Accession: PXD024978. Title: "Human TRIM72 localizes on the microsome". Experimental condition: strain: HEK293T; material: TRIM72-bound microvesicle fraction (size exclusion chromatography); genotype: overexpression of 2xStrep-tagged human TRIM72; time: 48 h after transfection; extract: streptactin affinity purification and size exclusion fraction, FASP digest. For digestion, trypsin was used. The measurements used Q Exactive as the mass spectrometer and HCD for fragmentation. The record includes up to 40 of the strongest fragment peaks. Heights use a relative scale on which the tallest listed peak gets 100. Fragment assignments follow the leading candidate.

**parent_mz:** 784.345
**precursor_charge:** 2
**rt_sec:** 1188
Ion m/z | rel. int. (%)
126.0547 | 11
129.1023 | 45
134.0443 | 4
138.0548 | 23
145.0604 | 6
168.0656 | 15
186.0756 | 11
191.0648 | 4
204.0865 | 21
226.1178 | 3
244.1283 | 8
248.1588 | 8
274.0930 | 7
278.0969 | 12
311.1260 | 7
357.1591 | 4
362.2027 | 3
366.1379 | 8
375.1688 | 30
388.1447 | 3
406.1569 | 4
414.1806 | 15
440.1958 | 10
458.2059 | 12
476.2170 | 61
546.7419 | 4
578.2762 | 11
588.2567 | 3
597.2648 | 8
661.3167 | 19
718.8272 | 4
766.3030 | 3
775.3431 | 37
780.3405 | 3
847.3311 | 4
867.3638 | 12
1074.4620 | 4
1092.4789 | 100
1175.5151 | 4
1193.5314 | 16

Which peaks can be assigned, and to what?
1092.4789,y10
476.2170,b4
129.1023,y1-H2O
775.3431,precursor-H2O^2+
375.1688,b3
661.3167,y12^2+
1193.5314,y11
867.3638,y8
458.2059,b4-H2O
578.2762,y5
597.2648,y11^2+
244.1283,int DK
248.1588,y2
546.7419,y10^2+
1074.4620,y10-H2O
1175.5151,y11-H2O
357.1591,b3-H2O
718.8272,y13^2+
362.2027,y3
588.2567,y11-H2O^2+
226.1178,int PQ
780.3405,y7

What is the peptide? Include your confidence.
MDKTPQSSDSENTK
Match probability: 99%